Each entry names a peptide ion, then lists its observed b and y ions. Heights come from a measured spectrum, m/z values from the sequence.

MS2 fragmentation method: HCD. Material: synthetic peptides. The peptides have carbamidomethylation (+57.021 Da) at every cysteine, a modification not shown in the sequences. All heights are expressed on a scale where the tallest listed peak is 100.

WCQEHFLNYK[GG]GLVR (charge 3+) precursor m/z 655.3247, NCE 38
175.119 43 y(1)
274.187 13 y(2)
343.719 3 y(5)^2
347.117 9 b(2)
387.271 9 y(3)
425.251 4 y(6)^2
444.293 100 y(4)
604.218 4 b(4)
680.878 8 y(10)^2
686.431 40 y(5)
741.277 12 b(5)
849.494 34 y(6)
888.346 7 b(6)
889.444 8 y(13)^2
963.537 48 y(7)
1076.621 45 y(8)
1223.690 34 y(9)
1278.536 4 b(9)
1360.748 8 y(10)

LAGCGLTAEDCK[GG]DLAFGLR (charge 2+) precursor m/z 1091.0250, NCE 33
175.119 25 y(1)
185.128 11 b(2)
242.150 9 b(3)
288.203 9 y(2)
345.224 44 y(3)
402.181 8 b(4)
459.202 31 b(5)
492.293 53 y(4)
563.330 52 y(5)
572.286 9 b(6)
673.334 6 b(7)
676.414 83 y(6)
744.371 3 b(8)
791.441 38 y(7)
805.386 7 y(13)^2
873.413 4 b(9)
890.438 7 y(15)^2
970.454 7 y(16)^2
988.440 5 b(10)
998.964 11 y(17)^2
1033.579 22 y(8)
1193.609 78 y(9)
1308.636 78 y(10)
1437.679 86 y(11)
1508.716 95 y(12)
1609.764 100 y(13)
1722.848 13 y(14)
1779.869 22 y(15)

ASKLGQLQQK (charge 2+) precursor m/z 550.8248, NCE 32
147.113 12 y(1)
159.076 6 b(2)
275.171 13 y(2)
287.171 14 b(3)
400.255 30 b(4)
403.230 9 y(3)
457.277 5 b(5)
471.790 44 y(8)^2
515.306 24 y(9)^2
516.314 14 y(4)
585.336 5 b(6)
644.373 8 y(5)
698.420 6 b(7)
701.394 100 y(6)
814.478 78 y(7)
826.478 6 b(8)
942.573 10 y(8)
954.537 3 b(9)
1029.605 1 y(9)